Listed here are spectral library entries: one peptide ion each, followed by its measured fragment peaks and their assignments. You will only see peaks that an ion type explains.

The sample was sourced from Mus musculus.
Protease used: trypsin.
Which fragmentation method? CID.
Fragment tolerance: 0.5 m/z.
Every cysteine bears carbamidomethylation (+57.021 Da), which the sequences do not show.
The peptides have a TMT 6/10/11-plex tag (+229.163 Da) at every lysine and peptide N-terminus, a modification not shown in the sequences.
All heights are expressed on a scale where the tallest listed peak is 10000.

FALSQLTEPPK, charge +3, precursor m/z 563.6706
551.51   10000 b8-18^2+, 285.93   4668 y3^2+
570.29   4333 y3, 557.79   1389 parent-18^3+
571.33   1242 y3 iso1, 496.06   1139 b7^2+
1119.50   964 b8, 445.45   866 b6^2+
473.29   833 y2, 800.38   812 y5
436.32   754 b6-18^2+, 699.35   332 y4
474.31   312 y2 iso1, 400.84   312 y5^2+
608.93   284 b9^2+, 621.29   265 y9^2+
457.22   218 y6^2+, 889.34   218 b6
How sure: secure, 99%

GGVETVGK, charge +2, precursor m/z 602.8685
593.95   10000 parent-18^2+, 572.25   6230 b4
633.19   3525 y4, 433.18   3452 y2
772.18   2542 b6, 532.15   2173 y3
673.03   1654 b5, 376.15   1635 y1
762.24   1631 y5, 443.15   1523 b3
829.27   1115 b7, 415.17   893 a3 or y2-18
918.18   836 y7, 861.31   780 y6
634.03   613 y4 iso1, 754.14   505 b6-18
674.09   444 b5 iso1
How sure: secure, 99%